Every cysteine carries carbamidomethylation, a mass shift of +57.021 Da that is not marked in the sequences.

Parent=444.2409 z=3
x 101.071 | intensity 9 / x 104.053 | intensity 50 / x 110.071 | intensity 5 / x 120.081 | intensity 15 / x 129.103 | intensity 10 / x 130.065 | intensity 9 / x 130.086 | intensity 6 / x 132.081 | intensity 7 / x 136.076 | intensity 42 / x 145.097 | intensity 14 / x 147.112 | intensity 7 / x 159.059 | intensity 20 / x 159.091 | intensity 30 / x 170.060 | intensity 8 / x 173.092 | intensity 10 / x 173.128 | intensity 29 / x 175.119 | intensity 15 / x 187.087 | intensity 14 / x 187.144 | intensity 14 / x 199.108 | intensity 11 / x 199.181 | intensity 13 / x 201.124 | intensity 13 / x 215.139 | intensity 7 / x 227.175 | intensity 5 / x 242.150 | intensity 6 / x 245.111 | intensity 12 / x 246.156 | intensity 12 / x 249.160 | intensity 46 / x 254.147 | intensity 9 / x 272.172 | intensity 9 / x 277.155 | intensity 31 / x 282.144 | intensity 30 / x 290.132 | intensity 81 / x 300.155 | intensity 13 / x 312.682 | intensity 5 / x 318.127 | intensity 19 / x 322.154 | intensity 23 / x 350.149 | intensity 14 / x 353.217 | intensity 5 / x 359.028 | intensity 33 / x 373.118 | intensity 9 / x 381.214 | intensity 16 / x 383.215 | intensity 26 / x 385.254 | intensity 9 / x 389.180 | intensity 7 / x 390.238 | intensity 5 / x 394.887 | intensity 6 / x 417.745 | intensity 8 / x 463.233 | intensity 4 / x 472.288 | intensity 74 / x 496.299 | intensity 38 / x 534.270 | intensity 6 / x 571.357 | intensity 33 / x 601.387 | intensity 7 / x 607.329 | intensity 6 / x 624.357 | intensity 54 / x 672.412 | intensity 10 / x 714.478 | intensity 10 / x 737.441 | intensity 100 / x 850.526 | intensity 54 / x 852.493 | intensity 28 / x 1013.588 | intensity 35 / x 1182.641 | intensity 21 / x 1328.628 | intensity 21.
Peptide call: MWYLLQLHAR, confident, 98%
Chemical formula: C63H95N17O13S
Precursor error: -0.5 ppm
Intensity explained: 58%
Cleavages seen: 8 of 9
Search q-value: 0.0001
Order not fixed by the main ion series: M1-W2
Marked peaks:
- y1, 175.119
- y2, 246.156
- y3, 383.215
- y4, 496.299
- y5, 624.357
- y5++, 312.682
- y6, 737.441
- y7, 850.526
- y8, 1013.588
- b2, 318.127
- y5-NH3, 607.329
- y9-NH3, 1182.641
- a2, 290.132
- internal-LL-CO, 199.181
- internal-LL, 227.175
- internal-LQ, 242.150
- internal-YL-CO, 249.160
- internal-YL, 277.155
- internal-WY-CO, 322.154
- internal-WY, 350.149
- internal-YLL, 390.238
- internal-WYL, 463.233
- imm Q, 101.071
- imm M, 104.053
- imm H, 110.071
- imm Y, 136.076
- imm W, 159.091

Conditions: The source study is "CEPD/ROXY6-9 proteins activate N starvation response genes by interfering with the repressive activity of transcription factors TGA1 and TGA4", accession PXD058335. This sample is of Arabidopsis thaliana origin. Proximity labeling (TurboID) was used to identify proteins near the glutaredoxin-like protein ROXY9/CEPD in Arabidopsis roots, to understand how CEPDs activate nitrogen starvation response genes through TGA1/TGA4 transcription factors. Roots from UBQ10:HA2-TurboID-ROXY9 lines (cepd quadruple mutant background) and a UBQ10:HA2-TurboID control line, grown under full-nutrition or full-to-low nitrogen transfer regimes, were biotin-labeled in 4 independent experiments. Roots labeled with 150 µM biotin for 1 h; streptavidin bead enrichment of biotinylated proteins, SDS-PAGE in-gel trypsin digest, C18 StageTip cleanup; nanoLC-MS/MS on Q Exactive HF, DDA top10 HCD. Conditions of this sample: strain: Col-0; material: root; treatment: biotin 150 µM, 1 h; extract: streptavidin pull-down of biotinylated proteins. The peptides come from proteins digested with trypsin. MS/MS acquired on Q Exactive HF. These are deconvoluted peaks, so an ion of higher charge, the precursor included, can appear at its 1+ m/z.